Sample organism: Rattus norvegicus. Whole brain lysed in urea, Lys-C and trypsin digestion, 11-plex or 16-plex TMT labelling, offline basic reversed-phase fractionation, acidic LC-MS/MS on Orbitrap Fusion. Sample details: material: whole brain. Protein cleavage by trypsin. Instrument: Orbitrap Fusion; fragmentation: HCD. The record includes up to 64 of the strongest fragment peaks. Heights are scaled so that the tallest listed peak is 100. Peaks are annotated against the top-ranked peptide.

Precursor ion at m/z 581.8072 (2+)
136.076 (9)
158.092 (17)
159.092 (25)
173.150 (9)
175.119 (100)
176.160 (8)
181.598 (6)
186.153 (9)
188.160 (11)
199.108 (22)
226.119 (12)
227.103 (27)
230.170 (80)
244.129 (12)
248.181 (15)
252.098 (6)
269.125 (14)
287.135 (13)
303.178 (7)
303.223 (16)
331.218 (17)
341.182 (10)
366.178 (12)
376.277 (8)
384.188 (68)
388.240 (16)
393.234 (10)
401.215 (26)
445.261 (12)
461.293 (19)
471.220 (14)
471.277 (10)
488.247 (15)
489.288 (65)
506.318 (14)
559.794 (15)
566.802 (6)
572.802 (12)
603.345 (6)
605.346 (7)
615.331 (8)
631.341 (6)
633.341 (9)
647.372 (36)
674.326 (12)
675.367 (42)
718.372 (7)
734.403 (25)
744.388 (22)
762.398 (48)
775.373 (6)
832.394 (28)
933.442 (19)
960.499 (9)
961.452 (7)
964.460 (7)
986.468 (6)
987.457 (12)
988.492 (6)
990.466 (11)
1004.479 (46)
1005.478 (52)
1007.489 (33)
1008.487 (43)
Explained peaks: 175.119 is y1 +R; 401.215 is y3 +PE; 488.247 is y4 +S; 674.326 is y5 +W; 775.373 is y6 +T; 832.394 is y7 +G; 331.218 is b1 +[TMT6plex]-T; 388.240 is b2 +G; 489.288 is b3 +T; 675.367 is b4 +W; 762.398 is b5 +S; 988.492 is b7 +PE; 158.092 is y1-NH3; 287.135 is y2-NH3; 384.188 is y3-NH3; 471.220 is y4-NH3; 471.277 is b3-H2O; 744.388 is b5-H2O; 303.223 is a1; 461.293 is a3; 647.372 is a4; 734.403 is a5; 960.499 is a7; 572.802 is prec-H2O++; 199.108 is int. PE-CO; 227.103 is int. PE; 159.092 is W immonium; 230.170 is cleaved tag
Peptide candidates: {"[TMT6plex]-TGTWSPER": "99%"}
Error: +1.5 ppm | Share of listed intensity explained: 62% | Bond coverage: 6 of 7 | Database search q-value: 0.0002 | Measured neutral mass: 1161.600 Da